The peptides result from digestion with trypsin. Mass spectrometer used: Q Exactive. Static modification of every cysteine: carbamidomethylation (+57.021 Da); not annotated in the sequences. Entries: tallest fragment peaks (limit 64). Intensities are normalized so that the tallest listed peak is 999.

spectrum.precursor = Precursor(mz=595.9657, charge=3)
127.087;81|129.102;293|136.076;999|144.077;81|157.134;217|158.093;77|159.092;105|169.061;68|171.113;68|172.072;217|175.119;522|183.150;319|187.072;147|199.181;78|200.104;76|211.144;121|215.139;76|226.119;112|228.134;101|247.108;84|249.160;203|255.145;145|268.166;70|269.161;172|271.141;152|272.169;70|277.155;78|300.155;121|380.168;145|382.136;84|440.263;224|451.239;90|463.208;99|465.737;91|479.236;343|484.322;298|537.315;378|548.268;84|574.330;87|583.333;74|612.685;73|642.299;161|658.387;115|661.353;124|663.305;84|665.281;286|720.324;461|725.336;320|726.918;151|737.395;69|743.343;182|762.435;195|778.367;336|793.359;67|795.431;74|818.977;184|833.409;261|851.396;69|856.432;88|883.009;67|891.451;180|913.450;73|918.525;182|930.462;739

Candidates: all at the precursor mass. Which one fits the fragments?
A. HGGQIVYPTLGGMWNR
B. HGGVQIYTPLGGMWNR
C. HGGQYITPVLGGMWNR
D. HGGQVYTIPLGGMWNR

Option D, HGGQVYTIPLGGMWNR. How many b and y ions match? 5 for A, 8 for B, 5 for C and 11 for D.

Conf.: very strong, 99%
Annotation: imm Y 136.076 | y_8 930.462 | y_1 175.119 | y_6 720.324 | b_5 479.236 | b_7-H2O 725.336 | int IP-CO 183.150 | y_7 833.409 | b_7 743.343 | b_6 642.299 | b_4 380.168 | int IP 211.144 | imm W 159.092 | int QV 228.134 | y_8²⁺ 465.737 | a_5 451.239 | b_8 856.432 | y_5 663.305 | y_1-NH3 158.093 | int TI 215.139 | int PLG 268.166 | int LG 171.113